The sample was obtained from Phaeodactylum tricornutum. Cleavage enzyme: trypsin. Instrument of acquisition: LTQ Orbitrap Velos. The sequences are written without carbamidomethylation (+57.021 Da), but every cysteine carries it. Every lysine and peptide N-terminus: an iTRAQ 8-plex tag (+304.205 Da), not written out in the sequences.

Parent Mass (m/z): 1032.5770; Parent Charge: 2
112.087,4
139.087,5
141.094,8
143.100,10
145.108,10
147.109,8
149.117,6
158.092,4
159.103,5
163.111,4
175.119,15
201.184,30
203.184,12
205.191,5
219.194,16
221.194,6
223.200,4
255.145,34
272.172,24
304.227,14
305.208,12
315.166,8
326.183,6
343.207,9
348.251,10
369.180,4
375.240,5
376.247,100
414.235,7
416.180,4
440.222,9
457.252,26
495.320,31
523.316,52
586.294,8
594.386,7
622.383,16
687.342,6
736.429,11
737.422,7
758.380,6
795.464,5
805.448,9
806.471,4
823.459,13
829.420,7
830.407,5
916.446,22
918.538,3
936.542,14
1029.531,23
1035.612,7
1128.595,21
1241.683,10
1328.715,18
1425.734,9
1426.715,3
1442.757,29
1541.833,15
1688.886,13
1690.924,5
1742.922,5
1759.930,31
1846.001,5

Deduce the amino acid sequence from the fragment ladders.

Precursor m/z 1032.5770 at 2+ works out to 2063.139 Da neutral mass.

y ladder (C-terminus first), start = water + proton (19.018):
y1 175.119: +156.101 = R
y2 272.172: +97.053 = P
y3 343.207: +71.035 = A
y4 457.252: +114.045 = N
y5 586.294: +129.042 = E
y6 687.342: +101.048 = T
y7 758.380: +71.038 = A
y8 829.420: +71.040 = A
y9 916.446: +87.026 = S
y10 1029.531: +113.085 = L/I
y11 1128.595: +99.064 = V
y12 1241.683: +113.088 = L/I
y13 1328.715: +87.032 = S
y14 1442.757: +114.042 = N
y15 1541.833: +99.076 = V
y16 1688.886: +147.053 = F
Last y ion to whole peptide (MH+): 375.26 = A with the terminal +304.21

In the b series, reading runs from the N-terminus and begins at a proton (1.007):
b1 376.247: +375.240 = A with the terminal +304.21
b2 523.316: +147.069 = F
b3 622.383: +99.067 = V
b4 736.429: +114.046 = N
b5 823.459: +87.030 = S
b6 936.542: +113.083 = L/I
b7 1035.612: +99.070 = V

matched_peptide = AFVNSLVLSAATENAPR; calculated_mass = 2063.132 Da. Note that the steps do not separate L from I.

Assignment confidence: near certain
Matched peaks: 112.087 [imm. R-NH3] | 158.092 [y1-NH3] | 175.119 [y1] | 255.145 [y2-NH3] | 272.172 [y2] | 315.166 [int(NSL)] | 326.183 [y3-NH3] | 343.207 [y3] | 348.251 [a1] | 376.247 [b1] | 414.235 [int(VNSL)] | 416.180 [int(ATEN)] | 440.222 [y4-NH3] | 457.252 [y4] | 495.320 [a2] | 523.316 [b2] | 586.294 [y5] | 594.386 [a3] | 622.383 [b3] | 687.342 [y6] | 736.429 [b4] | 758.380 [y7] | 795.464 [a5] | 805.448 [b5-H2O] | 823.459 [b5] | 829.420 [y8] | 916.446 [y9] | 918.538 [b6-H2O] | 936.542 [b6] | 1029.531 [y10] | 1035.612 [b7] | 1128.595 [y11] | 1241.683 [y12] | 1328.715 [y13] | 1425.734 [y14-NH3] | 1442.757 [y14] | 1541.833 [y15] | 1688.886 [y16]